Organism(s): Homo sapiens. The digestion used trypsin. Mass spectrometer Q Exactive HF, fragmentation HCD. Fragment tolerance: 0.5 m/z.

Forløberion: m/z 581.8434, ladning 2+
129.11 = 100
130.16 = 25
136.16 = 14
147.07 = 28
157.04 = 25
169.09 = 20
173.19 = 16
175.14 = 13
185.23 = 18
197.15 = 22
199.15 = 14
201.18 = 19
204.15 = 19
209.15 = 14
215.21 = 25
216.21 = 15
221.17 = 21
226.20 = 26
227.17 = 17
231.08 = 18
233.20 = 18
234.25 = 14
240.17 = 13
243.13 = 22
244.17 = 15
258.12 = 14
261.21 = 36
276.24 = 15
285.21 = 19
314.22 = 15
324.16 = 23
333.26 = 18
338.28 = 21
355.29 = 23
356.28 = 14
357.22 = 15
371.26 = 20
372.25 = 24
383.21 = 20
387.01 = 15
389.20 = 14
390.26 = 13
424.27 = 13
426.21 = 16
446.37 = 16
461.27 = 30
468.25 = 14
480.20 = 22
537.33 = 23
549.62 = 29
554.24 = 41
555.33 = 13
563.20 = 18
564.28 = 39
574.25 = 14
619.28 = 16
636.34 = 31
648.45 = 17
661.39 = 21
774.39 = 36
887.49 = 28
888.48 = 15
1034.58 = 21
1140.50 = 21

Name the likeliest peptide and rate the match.
KFLLSLAENK
Estimated probability: 99%

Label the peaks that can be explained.
- y1, 147.07
- y2, 261.21
- y4, 461.27
- y5, 574.25
- y6, 661.39
- y7, 774.39
- y8, 887.49
- y9, 1034.58
- b2, 276.24
- b3, 389.20
- y1-18, 129.11
- y2-18, 243.13
- b2-18, 258.12
- b3-18, 371.26
- b3-17, 372.25
- y8 13C, 888.48